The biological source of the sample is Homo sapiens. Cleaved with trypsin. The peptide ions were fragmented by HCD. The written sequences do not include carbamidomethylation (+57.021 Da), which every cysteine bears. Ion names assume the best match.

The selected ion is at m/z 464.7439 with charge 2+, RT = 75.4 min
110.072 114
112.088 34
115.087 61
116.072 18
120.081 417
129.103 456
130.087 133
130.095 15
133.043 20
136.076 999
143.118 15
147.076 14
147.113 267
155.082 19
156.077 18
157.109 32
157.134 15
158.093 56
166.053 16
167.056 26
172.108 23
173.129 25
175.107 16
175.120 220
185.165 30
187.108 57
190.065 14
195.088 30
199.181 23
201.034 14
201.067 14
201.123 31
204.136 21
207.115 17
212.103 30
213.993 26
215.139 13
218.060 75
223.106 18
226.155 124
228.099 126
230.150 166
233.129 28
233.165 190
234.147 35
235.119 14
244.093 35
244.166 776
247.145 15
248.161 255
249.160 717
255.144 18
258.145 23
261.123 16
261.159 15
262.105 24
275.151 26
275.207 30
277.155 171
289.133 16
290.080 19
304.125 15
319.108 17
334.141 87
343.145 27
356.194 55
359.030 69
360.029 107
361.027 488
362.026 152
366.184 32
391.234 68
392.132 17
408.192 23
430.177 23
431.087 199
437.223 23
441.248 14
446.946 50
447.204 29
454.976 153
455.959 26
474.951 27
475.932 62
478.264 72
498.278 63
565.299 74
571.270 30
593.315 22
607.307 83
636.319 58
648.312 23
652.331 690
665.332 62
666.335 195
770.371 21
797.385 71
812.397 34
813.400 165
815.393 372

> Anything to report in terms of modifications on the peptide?
Negative.

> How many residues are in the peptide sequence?
8 residues in total.

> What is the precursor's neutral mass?
In daltons, 927.473, from (m/z − 1.00728) × 2.

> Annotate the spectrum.
y1 +K 147.11
y2 +P 244.17
y3 +F 391.23
y4 +S 478.26
y5 +S 565.30
y6 +S 652.33
y7 +Y 815.39
b2 +IY 277.16
y1-H2O 129.10
y1-NH3 130.09
y2-H2O 226.16
y7-H2O 797.39
a2 249.16
internal SSS-H2O 244.09
internal SSS 262.11
imm. F 120.08
imm. Y 136.08

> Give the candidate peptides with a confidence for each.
{"IYSSSFPK": 0.99}

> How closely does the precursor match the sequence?
Taking 464.7424 as the calculated m/z, the error equals +3.3 ppm.

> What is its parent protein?
3'-5' RNA nuclease TATDN2 (TATDN2, Q93075), residues 521 to 528.